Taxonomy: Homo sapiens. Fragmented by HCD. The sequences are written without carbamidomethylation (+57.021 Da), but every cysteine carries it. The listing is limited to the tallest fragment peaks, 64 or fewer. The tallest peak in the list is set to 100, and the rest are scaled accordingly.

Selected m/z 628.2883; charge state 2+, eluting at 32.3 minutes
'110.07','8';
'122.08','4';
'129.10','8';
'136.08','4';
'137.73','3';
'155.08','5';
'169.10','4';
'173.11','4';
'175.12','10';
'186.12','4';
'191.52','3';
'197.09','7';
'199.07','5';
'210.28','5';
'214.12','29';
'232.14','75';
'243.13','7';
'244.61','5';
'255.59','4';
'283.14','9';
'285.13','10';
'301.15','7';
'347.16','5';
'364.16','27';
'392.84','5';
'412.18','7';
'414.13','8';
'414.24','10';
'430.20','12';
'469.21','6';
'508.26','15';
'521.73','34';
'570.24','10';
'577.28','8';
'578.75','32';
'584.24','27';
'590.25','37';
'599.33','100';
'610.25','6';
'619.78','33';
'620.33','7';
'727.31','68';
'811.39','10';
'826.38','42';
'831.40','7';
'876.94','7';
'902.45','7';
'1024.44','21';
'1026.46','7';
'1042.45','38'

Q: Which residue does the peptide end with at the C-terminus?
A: Arginine (R)

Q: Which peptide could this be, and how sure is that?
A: VNSEVHNEDGR (confidence 99%)

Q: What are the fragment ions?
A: 175.12 y1, 232.14 y2, 347.16 y3, 590.25 y5, 727.31 y6, 364.16 y6++, 826.38 y7, 1042.45 y9, 521.73 y9++, 578.75 y10++, 214.12 b2, 301.15 b3, 430.20 b4, 1024.44 b9, 469.21 y8-H2O++, 570.24 y10-NH3++, 197.09 b2-NH3, 283.14 b3-H2O, 412.18 b4-H2O, 186.12 a2, 619.78 precursor-NH3++, 110.07 imm(H)

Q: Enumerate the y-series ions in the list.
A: y1, y2, y3, y5, y6, y7, y9 and y10.

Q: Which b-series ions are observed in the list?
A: b2, b3, b4 and b9.

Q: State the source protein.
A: Transmembrane protein 106B (TMEM106B, Q9NUM4), residues 31 to 41.

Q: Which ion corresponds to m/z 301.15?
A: The signal at m/z 301.15 corresponds to b3, namely the first 3 residues (VNS), charge 1+.